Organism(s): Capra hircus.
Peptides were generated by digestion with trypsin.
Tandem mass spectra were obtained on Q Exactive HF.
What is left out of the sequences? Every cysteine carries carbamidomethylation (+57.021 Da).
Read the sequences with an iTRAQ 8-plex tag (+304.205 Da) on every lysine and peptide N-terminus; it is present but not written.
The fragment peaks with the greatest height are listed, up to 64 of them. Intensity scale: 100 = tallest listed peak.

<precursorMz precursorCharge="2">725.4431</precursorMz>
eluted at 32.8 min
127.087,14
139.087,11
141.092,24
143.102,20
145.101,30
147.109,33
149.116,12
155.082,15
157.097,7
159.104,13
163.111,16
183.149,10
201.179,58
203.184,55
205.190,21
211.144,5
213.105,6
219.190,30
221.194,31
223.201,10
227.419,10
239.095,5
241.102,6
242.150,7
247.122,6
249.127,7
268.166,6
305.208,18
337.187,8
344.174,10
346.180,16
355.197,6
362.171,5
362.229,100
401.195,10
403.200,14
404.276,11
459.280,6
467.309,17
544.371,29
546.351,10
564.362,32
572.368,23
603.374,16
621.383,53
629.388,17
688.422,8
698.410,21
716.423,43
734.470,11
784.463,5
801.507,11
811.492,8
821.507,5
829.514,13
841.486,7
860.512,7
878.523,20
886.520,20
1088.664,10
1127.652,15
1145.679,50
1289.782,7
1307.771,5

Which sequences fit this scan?
GPIGSIGP[Oxidation]K
Assignment confidence: 0.90

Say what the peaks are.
{"y2": 564.362, "y3": 621.383, "y4": 734.470, "y5": 821.507, "y6": 878.523, "y8": 1088.664, "b1": 362.229, "b2": 459.280, "b3": 572.368, "b4": 629.388, "b5": 716.423, "b6": 829.514, "b7": 886.520, "y2-H2O": 546.351, "y3-H2O": 603.374, "y6-H2O": 860.512, "b5-H2O": 698.410, "b6-H2O": 811.492, "a3": 544.371, "a5": 688.422, "a6": 801.507, "internal PIG": 268.166, "internal PIGS": 355.197}

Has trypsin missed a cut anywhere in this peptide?
There are none.